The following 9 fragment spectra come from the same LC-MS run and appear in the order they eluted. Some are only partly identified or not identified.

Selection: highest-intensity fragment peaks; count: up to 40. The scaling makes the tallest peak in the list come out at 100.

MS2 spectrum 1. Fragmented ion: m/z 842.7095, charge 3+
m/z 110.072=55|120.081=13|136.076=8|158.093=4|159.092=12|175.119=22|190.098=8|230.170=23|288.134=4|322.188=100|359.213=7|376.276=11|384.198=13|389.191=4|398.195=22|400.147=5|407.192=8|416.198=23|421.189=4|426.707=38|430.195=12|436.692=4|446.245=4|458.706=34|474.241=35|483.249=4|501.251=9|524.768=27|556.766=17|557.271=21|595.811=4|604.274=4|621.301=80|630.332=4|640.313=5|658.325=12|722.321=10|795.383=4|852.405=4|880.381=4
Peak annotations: y1 +R = 175.119; y2 +F = 322.188; y5 +PSD = 621.301; y8 +GSD = 880.381; b1 +[TMT6plex]-E = 359.213; b2 +D = 474.241; b4 +M[Oxidation]T = 722.321; b5^2 +H = 430.195; b6^2 +G = 458.706; y1-NH3 = 158.093; y5-NH3 = 604.274; b4-CH4SO = 658.325; b5-CH4SO = 795.383; b5-H2O^2 = 421.189; b6-CH4SO = 852.405; b8-H2O^2 = 556.766; a2 = 446.245; internal TW = 288.134; H immonium = 110.072; F immonium = 120.081; W immonium = 159.092; intact tag = 230.170; b8-H2O^2 M+1 = 557.271
ID: [TMT6plex]-EDM[Oxidation]THGLTWEAEGSDPSDFR picked at isotope +1 (0.90)
PTMs: a TMT 6/10/11-plex tag on the N-terminus and oxidation on M3
Residues whose order the peaks leave open: M3-T4, L7-E12, G13-D15, P16-D18

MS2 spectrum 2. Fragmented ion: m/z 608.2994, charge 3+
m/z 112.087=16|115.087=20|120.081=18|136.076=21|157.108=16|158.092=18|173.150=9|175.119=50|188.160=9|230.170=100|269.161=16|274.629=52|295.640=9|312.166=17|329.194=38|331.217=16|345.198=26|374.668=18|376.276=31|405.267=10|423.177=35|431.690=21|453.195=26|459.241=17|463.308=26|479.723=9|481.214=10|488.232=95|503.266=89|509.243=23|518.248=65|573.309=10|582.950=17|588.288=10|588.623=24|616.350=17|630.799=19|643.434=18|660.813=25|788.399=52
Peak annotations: y1 +R = 175.119; y3 +PG = 329.194; y9^2 = 518.248; y12^2 +LGD = 660.813; b1 +[TMT6plex]-T = 331.217; b3 +GD = 503.266; b4 +L = 616.350; b6 +GD = 788.399; y1-H2O = 157.108; y1-NH3 = 158.092; y3-NH3 = 312.166; y8-NH3^2 = 453.195; y9-H2O^2 = 509.243; R-NH3 immonium = 112.087; intact tag = 230.170
ID: [TMT6plex]-TGDLGDINAEQLPGR, carrying a calcium ion in place of two protons (+37.947 Da) at an undetermined site (0.40)

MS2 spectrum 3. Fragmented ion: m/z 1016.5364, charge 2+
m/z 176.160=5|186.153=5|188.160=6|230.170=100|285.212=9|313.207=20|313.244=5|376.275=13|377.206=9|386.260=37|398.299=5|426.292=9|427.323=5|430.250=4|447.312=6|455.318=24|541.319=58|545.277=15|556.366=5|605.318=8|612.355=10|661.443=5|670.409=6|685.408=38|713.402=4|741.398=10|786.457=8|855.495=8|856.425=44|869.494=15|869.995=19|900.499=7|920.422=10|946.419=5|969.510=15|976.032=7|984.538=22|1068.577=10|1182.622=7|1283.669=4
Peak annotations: y4 = 685.408; y5 +T = 786.457; y6 +N = 900.499; b1 +[TMT6plex]-M[Oxidation] = 377.206; b3 +LD = 605.318; b6 +AED = 920.422; b2-CH4SO = 426.292; b3-CH4SO = 541.319; b4-CH4SO = 612.355; b5-CH4SO = 741.398; b6-CH4SO = 856.425; b7-CH4SO = 969.510; b8-CH4SO = 1068.577; b9-CH4SO = 1182.622; b10-CH4SO = 1283.669; p-CH4SO^2 = 984.538; intact tag = 230.170
ID: [TMT6plex]-M[Oxidation]LDAEDIVNTPK[TMT6plex]PD (0.80)

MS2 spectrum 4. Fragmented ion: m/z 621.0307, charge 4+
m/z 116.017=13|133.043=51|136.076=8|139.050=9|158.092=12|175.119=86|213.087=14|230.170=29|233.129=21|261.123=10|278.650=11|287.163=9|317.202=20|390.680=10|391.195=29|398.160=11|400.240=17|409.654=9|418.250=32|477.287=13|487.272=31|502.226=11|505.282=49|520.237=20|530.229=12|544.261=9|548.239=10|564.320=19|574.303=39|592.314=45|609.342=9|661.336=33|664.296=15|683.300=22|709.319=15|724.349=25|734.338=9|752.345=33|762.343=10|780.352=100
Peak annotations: y1 +R = 175.119; y3 +SE = 391.195; y4 +E = 520.237; y5 +Y = 683.300; y6 +P = 780.352; y6^2 = 390.680; y11^2 = 664.296; b1 +[TMT6plex]-S = 317.202; b2 +T = 418.250; b3 +S = 505.282; b4 +S = 592.314; b5 +C[Carbamidomethyl] = 752.345; y1-NH3 = 158.092; y4-H2O = 502.226; y6-H2O = 762.343; b2-H2O = 400.240; b3-H2O = 487.272; b4-H2O = 574.303; b5-H2O = 734.338; a3 = 477.287; a4 = 564.320; a5 = 724.349; internal PY-CO = 233.129; internal PY = 261.123; C(cam) immonium = 133.043; Y immonium = 136.076; intact tag = 230.170
ID: [TMT6plex]-STSSC[Carbamidomethyl]ISSDALLPDPYESER with a calcium ion in place of two protons (+37.947 Da) (unlocalised) (0.90)

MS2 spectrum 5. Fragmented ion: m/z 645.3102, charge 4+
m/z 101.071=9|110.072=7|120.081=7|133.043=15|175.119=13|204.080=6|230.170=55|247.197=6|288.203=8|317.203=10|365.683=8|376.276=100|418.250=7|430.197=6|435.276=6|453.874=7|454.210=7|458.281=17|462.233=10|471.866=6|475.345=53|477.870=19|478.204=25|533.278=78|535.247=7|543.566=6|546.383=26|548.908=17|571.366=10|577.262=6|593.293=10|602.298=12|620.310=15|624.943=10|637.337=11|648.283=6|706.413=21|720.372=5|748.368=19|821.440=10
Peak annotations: y1 +K[TMT6plex] = 376.276; y2 +V = 475.345; y3 +A = 546.383; y4 +C[Carbamidomethyl] = 706.413; y5^2 +D[Cation:Ca] = 430.197; y8^2 +VNI = 593.293; b1 +[TMT6plex]-S = 317.203; b2 +T = 418.250; b3 +D = 533.278; b4 +S = 620.310; b5 +Q = 748.368; y7-NH3^2 = 535.247; b4-H2O = 602.298; a5 = 720.372; Q immonium = 101.071; C(cam) immonium = 133.043; intact tag = 230.170
ID: [TMT6plex]-STDSQC[Carbamidomethyl]GTVIDVNIDC[Carbamidomethyl]AVK[TMT6plex] + a calcium ion in place of two protons (+37.947 Da) (site open) (0.90)

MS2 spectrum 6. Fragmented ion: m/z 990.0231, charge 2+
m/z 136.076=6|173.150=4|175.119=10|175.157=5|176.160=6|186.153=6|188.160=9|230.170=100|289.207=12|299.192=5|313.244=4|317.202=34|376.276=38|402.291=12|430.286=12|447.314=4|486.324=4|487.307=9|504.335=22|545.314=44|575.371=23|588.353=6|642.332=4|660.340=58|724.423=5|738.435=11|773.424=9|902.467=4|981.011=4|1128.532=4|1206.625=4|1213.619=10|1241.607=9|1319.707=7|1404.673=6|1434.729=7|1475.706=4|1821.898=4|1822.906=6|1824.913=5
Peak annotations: y1 +K[TMT6plex] = 376.276; y2 +Q = 504.335; y3 +A = 575.371; y4 +Y = 738.435; y8 = 1206.625; y9 +L = 1319.707; y10 +D = 1434.729; b1 +[TMT6plex]-S = 317.202; b2 +I = 430.286; b3 +D = 545.314; b4 +D = 660.340; b5 +L = 773.424; b6 +E = 902.467; b8 +D[Dehydrated]E = 1128.532; b9 +L = 1241.607; b10 +Y = 1404.673; b11 +A = 1475.706; y2-H2O = 486.324; y2-NH3 = 487.307; b4-H2O = 642.332; a1 = 289.207; a2 = 402.291; a9 = 1213.619; p-H2O^2 = 981.011; Y immonium = 136.076; intact tag = 230.170
ID: [TMT6plex]-SIDDLED[Dehydrated]ELYAQK[TMT6plex] (0.80); else [TMT6plex]-SIDDLEDE[Dehydrated]LYAQK[TMT6plex] (0.10)
Too few site-determining ions to place the modification firmly.

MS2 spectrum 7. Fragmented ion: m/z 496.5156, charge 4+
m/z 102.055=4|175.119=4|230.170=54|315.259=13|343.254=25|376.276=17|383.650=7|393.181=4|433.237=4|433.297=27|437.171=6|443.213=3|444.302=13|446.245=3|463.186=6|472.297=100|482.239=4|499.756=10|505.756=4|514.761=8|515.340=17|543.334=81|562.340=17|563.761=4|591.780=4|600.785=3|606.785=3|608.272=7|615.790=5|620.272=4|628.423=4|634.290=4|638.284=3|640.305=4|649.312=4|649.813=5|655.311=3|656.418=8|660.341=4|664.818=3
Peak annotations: y1 +K[TMT6plex] = 376.276; y2 +G = 433.297; y7^2 = 514.761; y9^2 +SD = 615.790; b1 +[TMT6plex]-I = 343.254; b2 +E = 472.297; b3 +A = 543.334; b4 +L = 656.418; y7-H2O^2 = 505.756; y8-NH3^2 = 563.761; y9-H2O^2 = 606.785; y10-H2O^2 = 655.311; a1 = 315.259; a2 = 444.302; a3 = 515.340; a4 = 628.423; E immonium = 102.055; intact tag = 230.170
ID: [TMT6plex]-IEALPSDISIDEGK[TMT6plex] plus a calcium ion in place of two protons (+37.947 Da), site not determined (0.90)

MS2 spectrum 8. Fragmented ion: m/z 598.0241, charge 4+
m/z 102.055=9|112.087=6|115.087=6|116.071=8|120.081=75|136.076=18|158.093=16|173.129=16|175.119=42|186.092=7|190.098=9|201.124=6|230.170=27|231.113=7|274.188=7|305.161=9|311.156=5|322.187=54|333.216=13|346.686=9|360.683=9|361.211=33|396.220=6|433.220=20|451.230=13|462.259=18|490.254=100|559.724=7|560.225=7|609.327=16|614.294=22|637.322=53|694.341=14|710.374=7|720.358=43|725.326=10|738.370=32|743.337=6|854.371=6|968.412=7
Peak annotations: y1 +R = 175.119; y2 +F = 322.187; y3 +E = 451.230; y4 +Y = 614.294; b1 +[TMT6plex]-M = 361.211; b2 +E = 490.254; b3 +F = 637.322; b4 +T = 738.370; y1-NH3 = 158.093; y2-NH3 = 305.161; y3-H2O = 433.220; y8-H2O^2 = 559.724; y8-NH3^2 = 560.225; b4-H2O = 720.358; a1 = 333.216; a2 = 462.259; a3 = 609.327; a4 = 710.374; internal TV-CO = 173.129; internal TV = 201.124; E immonium = 102.055; R-NH3 immonium = 112.087; F immonium = 120.081; Y immonium = 136.076; intact tag = 230.170
ID: [TMT6plex]-MEFTVTSLDENQEYEFR plus a sodium ion in place of a proton (+21.982 Da), site not determined (0.90)

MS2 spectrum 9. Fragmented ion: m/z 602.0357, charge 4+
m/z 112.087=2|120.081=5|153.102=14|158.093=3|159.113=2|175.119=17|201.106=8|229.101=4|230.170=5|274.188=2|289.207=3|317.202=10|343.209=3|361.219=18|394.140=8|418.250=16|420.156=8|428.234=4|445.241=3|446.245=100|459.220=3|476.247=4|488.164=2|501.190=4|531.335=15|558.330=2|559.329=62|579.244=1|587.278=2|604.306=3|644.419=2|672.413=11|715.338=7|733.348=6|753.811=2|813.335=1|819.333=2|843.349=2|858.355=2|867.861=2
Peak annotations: y1 +R = 175.119; y2 +V = 274.188; y3 +S = 361.219; y4 +D = 476.247; y5 +Q = 604.306; y6 +E = 733.348; y10^2 = 579.244; b1 +[TMT6plex]-S = 317.202; b2 +E = 446.245; b3 +I = 559.329; b4 +I = 672.413; y1-NH3 = 158.093; y3-H2O = 343.209; y4-NH3 = 459.220; y5-NH3 = 587.278; y6-H2O = 715.338; y15-H2O^2 = 858.355; b2-H2O = 428.234; a1 = 289.207; a2 = 418.250; a3 = 531.335; a4 = 644.419; internal PM-CO = 201.106; internal PM = 229.101; R-NH3 immonium = 112.087; F immonium = 120.081; intact tag = 230.170
ID: [TMT6plex]-SEIIPMFSNLASDEQDSVR + a calcium ion in place of two protons (+37.947 Da) (site open) (0.90)

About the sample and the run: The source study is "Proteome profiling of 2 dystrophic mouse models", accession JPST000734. Biological source: Mus musculus. Sample details: strain: C57BL/6 background; material: tibialis anterior muscle; health: mixed: healthy and Duchenne muscular dystrophy models; multiplexed genotypes: wild type, mdx, mdx52 (3 mice each); fraction: IEF fraction 10. Proteins were cut into peptides with trypsin. Instrument: Q Exactive; fragmentation: HCD.